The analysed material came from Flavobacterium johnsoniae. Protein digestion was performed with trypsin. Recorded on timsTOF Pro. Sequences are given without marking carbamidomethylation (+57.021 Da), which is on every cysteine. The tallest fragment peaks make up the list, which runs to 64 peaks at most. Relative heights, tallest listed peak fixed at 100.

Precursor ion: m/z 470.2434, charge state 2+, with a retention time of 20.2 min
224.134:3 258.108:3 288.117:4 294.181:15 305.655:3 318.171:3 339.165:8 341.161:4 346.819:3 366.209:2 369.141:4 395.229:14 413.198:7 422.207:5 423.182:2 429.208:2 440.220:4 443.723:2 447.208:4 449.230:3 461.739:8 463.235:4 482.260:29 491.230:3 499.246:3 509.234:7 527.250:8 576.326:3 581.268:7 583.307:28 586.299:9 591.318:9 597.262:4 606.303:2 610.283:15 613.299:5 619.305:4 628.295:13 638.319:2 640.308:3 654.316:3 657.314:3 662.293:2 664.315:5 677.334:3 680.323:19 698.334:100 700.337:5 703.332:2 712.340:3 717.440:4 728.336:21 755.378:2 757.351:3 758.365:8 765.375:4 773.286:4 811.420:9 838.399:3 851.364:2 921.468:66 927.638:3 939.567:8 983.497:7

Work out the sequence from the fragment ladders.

Given a precursor m/z of 470.2434 and a charge of 2+, the neutral mass equals 938.472 Da.

y ions: C-terminus first, starting mass water plus a proton (19.018):
y2 294.181: +275.163 = possibly F + K
y3 395.229: +101.048 = T
y4 482.260: +87.031 = S
y5 583.307: +101.047 = T
y6 698.334: +115.027 = D
y7 811.420: +113.086 = L/I
Remainder from the last y ion to MH+: 128.06 = Q

Result: QLDTST(275.163 Da), incomplete where a mass is shown. L is written for L/I.

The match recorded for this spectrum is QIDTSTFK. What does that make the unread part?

275.163 = FK (calculated 275.163)
Total: 938.471 Da calculated, 938.472 Da from the precursor.

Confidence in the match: very high
Matched peaks:
294.181,y2
339.165,b3-H2O
341.161,y6-NH3++
395.229,y3
482.260,y4
527.250,b5-H2O
583.307,y5
628.295,b6-H2O
680.323,y6-H2O
698.334,y6
811.420,y7